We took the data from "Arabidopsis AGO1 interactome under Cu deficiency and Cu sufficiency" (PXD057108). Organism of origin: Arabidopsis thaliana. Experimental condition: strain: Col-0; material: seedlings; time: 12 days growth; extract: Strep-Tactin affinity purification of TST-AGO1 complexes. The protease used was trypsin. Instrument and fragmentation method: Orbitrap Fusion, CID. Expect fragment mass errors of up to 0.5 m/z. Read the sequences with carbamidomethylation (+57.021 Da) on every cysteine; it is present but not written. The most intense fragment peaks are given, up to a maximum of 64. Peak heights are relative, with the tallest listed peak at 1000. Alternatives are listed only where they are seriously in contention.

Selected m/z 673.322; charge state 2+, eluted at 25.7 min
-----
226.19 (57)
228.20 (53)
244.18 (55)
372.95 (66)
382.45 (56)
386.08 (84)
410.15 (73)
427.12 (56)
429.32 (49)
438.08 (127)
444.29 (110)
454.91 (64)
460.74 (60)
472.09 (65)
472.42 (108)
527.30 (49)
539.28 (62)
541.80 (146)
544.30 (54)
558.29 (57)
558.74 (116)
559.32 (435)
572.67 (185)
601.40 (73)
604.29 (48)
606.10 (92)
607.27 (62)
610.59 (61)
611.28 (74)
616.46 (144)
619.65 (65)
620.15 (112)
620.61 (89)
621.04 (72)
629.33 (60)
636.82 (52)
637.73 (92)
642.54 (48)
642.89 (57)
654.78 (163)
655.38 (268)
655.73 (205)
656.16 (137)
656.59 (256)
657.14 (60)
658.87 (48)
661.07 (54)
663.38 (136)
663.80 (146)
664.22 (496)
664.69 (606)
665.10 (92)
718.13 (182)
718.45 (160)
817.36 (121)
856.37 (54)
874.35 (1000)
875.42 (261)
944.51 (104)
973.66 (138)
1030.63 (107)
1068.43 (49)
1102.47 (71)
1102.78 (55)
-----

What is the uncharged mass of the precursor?
From (m/z − 1.00728) × 2 we get 1344.629 Da.

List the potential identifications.
SNNGVGVNSDGTPK
Certainty: 99%
Alternatives: none in contention

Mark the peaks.
| m/z | ion |
|---|---|
| 874.35 | y9 |
| 664.69 | prec-H2O++ |
| 875.42 | y9 13C |
| 718.45 | y7 |
| 973.66 | y10 |
| 438.08 | y9++ |
| 817.36 | y8 |
| 444.29 | a5 |
| 472.42 | b5 |
| 1030.63 | y11 |
| 944.51 | b10 |
| 611.28 | b7-NH3 |
| 1102.47 | b12 |
| 226.19 | y2-H2O |
| 244.18 | y2 |
| 856.37 | y9-H2O |
| 604.29 | y6 |